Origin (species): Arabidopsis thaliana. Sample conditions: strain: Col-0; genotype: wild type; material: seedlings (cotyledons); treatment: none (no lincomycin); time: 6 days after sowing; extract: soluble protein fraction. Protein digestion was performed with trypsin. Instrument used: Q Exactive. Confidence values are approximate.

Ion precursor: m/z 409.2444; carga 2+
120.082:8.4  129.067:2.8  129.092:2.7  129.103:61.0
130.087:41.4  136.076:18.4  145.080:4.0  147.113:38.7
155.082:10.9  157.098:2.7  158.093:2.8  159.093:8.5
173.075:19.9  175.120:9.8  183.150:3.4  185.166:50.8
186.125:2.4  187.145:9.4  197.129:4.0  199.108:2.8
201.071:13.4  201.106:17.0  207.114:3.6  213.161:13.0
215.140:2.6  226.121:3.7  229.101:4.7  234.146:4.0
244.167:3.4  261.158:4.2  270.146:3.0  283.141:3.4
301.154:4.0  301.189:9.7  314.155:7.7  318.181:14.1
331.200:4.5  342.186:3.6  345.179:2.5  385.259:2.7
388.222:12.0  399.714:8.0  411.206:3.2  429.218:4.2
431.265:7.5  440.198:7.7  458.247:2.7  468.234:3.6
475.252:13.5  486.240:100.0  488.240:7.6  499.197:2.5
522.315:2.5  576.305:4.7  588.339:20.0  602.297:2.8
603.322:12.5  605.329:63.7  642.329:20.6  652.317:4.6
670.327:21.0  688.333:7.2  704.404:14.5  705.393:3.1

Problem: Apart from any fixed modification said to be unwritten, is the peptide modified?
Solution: No, there is none to report.

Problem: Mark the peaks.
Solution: 605.329 [y6], 129.103 [y1-H2O], 185.166 [a2], 130.087 [y1-NH3], 147.113 [y1], 704.404 [y7], 318.181 [y3], 213.161 [b2], 431.265 [y4], 261.158 [y2], 301.154 [y3-NH3], 345.179 [internal SSLG]

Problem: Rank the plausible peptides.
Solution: IVSSLGNK (0.99)

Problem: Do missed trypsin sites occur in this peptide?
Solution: No, none.

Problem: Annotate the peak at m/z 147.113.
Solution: The ion at m/z 147.113 is y1, corresponding to the last residue (K), charge 1+.